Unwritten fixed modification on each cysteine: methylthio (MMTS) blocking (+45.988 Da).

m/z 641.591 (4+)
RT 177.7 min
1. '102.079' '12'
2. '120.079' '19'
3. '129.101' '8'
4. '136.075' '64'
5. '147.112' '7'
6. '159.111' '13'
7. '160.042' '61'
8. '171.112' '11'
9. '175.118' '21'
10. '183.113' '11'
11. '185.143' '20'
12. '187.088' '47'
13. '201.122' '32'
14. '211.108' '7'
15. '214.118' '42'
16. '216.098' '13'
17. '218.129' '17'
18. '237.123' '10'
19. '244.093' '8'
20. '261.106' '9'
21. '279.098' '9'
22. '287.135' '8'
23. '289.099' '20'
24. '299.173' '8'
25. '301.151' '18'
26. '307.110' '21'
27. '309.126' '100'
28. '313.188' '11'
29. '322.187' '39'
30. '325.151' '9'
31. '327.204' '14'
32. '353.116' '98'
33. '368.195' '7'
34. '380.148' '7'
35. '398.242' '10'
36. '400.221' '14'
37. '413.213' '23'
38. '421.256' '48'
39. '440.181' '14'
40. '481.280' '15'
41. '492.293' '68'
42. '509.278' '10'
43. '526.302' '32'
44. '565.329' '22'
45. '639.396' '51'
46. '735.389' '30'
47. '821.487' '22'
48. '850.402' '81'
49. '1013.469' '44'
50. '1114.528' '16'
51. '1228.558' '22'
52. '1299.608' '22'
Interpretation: LGNQLLLSVNVLANTYDNEAVFR
How sure: secure
Could also be: none in contention
PTMs: none
Molecular formula: C114H183N31O36
Share of listed intensity explained: 58%
Bonds covered: 13 of 22
Organism: Heligmosomoides polygyrus
Residues the ladder does not order: L1-G2, N3-Q4, L6-L12, N18-E19
What each peak is: {"120.08": "imm. F", "136.08": "imm. Y", "171.11": "b2+", "175.12": "y1+", "183.11": "LS-H2O internal", "201.12": "LS internal", "214.12": "VN internal", "216.10": "NT internal", "244.09": "NE internal", "279.10": "YD internal", "287.14": "ANT internal", "299.17": "LAN internal", "301.15": "SVN internal", "313.19": "VNV internal", "322.19": "y2+", "327.20": "NVL internal", "368.20": "y6++", "380.15": "TYD internal", "398.24": "NVLA internal", "400.22": "SVNV internal", "413.21": "b4+", "421.26": "y3+", "492.29": "y4+", "509.28": "b5-NH3+", "526.30": "b5+", "735.39": "y6+", "821.49": "b8-H2O+", "850.40": "y7+", "1013.47": "y8+", "1114.53": "y9+", "1228.56": "y10+", "1299.61": "y11+"}

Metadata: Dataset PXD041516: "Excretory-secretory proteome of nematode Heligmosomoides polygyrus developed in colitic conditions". Species: Heligmosomoides polygyrus bakeri. Sample details: material: excretory-secretory products; time: L4 stage (6 days post infection). Digest: trypsin. The instrument used was LTQ Orbitrap Elite.